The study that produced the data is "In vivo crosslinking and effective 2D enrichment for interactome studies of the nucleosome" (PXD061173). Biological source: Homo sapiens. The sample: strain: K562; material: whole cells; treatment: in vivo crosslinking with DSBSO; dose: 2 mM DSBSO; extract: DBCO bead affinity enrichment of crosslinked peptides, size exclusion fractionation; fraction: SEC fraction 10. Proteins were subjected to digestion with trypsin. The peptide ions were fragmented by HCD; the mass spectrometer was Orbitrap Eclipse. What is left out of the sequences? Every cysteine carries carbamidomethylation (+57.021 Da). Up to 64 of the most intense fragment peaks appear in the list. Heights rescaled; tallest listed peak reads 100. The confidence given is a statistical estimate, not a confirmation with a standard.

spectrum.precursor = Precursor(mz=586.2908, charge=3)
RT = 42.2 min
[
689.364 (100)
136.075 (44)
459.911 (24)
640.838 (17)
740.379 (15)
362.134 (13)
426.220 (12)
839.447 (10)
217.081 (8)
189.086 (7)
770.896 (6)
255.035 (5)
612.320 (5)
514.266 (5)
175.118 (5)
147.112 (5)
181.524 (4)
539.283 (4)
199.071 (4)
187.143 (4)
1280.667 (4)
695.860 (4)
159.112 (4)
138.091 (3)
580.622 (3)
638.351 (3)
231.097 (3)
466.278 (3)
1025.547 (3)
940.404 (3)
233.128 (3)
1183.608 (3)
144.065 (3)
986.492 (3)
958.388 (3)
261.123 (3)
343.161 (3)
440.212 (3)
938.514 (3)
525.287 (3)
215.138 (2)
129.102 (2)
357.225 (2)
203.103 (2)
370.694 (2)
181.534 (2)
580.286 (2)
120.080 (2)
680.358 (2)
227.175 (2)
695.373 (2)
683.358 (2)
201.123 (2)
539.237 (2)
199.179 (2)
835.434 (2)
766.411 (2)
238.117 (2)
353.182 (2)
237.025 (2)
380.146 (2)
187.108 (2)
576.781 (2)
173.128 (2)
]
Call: DTYPPSASVVGASVGGHR
ID confidence: near certain
Modifications: none
Precursor mass error: -2.0 ppm
Share of listed intensity explained: 80%
Cleavages seen: 13 of 17
Taxon: Homo sapiens
Order taken from the database: D1-T2, S6-A7, G15-H17
What each peak is: {"175.118": "y_1", "426.220": "y_4", "525.287": "y_5", "612.320": "y_6", "683.358": "y_7", "740.379": "y_8", "370.694": "y_8++", "839.447": "y_9", "938.514": "y_10", "1025.547": "y_11", "1183.608": "y_13", "1280.667": "y_14", "640.838": "y_14++", "689.364": "y_15++", "459.911": "y_15+++", "770.896": "y_16++", "514.266": "y_16+++", "217.081": "b_2", "380.146": "b_3", "680.358": "y_15-H2O++", "199.071": "b_2-H2O", "362.134": "b_3-H2O", "189.086": "a_2", "580.286": "parent-H2O+++", "159.112": "internal SV-CO", "187.108": "internal SV", "233.128": "internal YP-CO", "261.123": "internal YP", "343.161": "internal PSAS", "353.182": "internal PPSA", "440.212": "internal PPSAS", "539.283": "internal PPSASV", "136.075": "imm Y", "580.622": "parent-H2O+++ 13C"}